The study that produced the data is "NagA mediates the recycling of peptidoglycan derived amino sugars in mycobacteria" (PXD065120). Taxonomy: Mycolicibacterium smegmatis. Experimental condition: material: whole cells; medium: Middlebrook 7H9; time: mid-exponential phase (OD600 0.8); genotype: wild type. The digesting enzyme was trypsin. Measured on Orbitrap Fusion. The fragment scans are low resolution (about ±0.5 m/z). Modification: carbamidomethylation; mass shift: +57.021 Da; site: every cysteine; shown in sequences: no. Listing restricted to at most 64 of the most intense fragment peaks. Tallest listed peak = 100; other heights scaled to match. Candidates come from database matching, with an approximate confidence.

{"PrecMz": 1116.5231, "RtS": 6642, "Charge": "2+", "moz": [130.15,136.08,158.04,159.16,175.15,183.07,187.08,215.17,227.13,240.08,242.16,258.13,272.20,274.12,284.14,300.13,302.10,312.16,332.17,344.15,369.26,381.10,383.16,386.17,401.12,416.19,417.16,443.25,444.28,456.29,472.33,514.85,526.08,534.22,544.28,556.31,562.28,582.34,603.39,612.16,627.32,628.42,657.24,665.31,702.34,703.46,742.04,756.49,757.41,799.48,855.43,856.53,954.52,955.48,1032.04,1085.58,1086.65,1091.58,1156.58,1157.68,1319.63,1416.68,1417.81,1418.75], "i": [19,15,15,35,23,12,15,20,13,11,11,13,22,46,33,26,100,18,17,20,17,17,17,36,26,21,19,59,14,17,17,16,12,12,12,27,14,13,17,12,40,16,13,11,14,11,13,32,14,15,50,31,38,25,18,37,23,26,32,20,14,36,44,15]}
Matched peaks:
immonium Y: 136.08
y1-NH3: 158.04
immonium W: 159.16
y1: 175.15
y2-NH3: 215.17
a2: 274.12
b2-H2O: 284.14
b2: 302.10
y3-NH3: 312.16
y4-NH3: 369.26
b3-H2O: 383.16
y4: 386.17
b3: 401.12
y5: 443.25
y5 iso1: 444.28
y6: 556.31
y7: 627.32
y7 iso1: 628.42
b6: 702.34
y8: 756.49
y8 iso1: 757.41
y9: 855.43
y9 iso1: 856.53
y10: 954.52
y10 iso1: 955.48
y11: 1085.58
y11 iso1: 1086.65
y12: 1156.58
y12 iso1: 1157.68
y13: 1319.63
y14: 1416.68
Best match: DWVDGENPYAMVVEALGGPGR, 99%
Modifications: none
Calculated mass: 2231.0317 Da
Precursor error: -0.0 ppm
Matched intensity: 63%
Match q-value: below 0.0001
From protein: Dipeptidase pepE (pepE, I7GCC9)
Organism: Mycolicibacterium smegmatis